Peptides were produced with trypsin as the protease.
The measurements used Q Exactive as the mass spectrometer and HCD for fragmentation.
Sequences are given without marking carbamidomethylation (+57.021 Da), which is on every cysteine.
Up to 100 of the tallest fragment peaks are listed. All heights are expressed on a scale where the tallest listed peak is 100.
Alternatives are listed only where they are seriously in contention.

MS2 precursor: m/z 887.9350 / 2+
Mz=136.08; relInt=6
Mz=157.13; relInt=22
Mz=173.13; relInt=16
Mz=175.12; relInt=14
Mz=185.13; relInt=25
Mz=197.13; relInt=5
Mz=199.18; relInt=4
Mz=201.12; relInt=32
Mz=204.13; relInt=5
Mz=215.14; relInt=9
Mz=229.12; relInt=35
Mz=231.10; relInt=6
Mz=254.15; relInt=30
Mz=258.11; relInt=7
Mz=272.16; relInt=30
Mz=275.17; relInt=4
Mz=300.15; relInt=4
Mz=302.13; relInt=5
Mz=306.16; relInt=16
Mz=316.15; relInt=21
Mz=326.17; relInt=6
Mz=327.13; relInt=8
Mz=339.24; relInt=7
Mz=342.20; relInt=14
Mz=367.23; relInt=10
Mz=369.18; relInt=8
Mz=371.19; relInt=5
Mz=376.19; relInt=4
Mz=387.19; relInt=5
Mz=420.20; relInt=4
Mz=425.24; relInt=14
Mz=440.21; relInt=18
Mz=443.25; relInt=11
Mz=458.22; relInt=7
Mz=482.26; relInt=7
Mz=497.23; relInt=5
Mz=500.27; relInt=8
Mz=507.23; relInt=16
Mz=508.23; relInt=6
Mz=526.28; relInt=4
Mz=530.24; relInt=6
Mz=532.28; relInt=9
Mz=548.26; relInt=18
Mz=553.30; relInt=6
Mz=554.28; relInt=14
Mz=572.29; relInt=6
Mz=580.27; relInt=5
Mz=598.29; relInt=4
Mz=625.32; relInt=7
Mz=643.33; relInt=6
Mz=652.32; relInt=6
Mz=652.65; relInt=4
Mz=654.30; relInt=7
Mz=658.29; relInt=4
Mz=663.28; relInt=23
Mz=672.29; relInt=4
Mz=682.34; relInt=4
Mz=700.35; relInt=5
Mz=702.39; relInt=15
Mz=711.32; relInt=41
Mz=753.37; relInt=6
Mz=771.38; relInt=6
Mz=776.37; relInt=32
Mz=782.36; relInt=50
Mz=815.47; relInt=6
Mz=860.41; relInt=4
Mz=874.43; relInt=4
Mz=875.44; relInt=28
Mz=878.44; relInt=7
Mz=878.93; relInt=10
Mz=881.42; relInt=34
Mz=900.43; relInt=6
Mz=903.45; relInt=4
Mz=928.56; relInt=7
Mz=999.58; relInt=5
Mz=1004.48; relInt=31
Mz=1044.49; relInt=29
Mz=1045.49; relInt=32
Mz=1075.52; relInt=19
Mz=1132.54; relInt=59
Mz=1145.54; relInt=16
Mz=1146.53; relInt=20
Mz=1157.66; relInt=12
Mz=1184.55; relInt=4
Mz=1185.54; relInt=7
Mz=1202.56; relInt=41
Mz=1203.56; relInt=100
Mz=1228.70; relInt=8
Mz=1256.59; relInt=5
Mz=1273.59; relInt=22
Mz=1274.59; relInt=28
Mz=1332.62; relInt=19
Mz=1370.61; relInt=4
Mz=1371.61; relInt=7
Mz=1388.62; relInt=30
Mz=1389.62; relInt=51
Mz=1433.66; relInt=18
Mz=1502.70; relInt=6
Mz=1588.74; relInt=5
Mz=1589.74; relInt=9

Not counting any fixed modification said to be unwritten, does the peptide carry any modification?
No, none.

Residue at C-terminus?
The residue is arginine (R).

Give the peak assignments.
  175.12 y1 +R
  306.16 y2 +M
  548.26 y4 +NQ
  663.28 y5 +D
  776.37 y6 +L
  875.44 y7 +V
  1004.48 y8 +E
  1075.52 y9 +A
  1132.54 y10 +G
  1203.56 y11 +A
  1332.62 y12 +E
  1433.66 y13 +T
  229.12 b2 +DI
  342.20 b3 +L
  443.25 b4 +T
  572.29 b5 +E
  643.33 b6 +A
  700.35 b7 +G
  771.38 b8 +A
  900.43 b9 +E
  658.29 y12-NH3^2
  425.24 b4-H2O
  554.28 b5-H2O
  625.32 b6-H2O
  682.34 b7-H2O
  753.37 b8-H2O
  201.12 a2
  878.93 prec-H2O^2
  258.11 int(EAG)
  300.15 int(AEV)
  302.13 int(TEA)

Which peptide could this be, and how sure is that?
DILTEAGAEVLDNQMR (prob. 0.99)
Further peaks fit a co-eluting peptide: ALSIDAGTYVAGFSNMR (2+), giving b2 185.13, b3 272.16, y3 420.20, b5 500.27, y4 507.23, y5 654.30, y6 711.32, y7 782.36, y8 881.42, y9 1044.49, y10 1145.54, y11 1202.56, y12 1273.59, y13 1388.62, y15 1588.74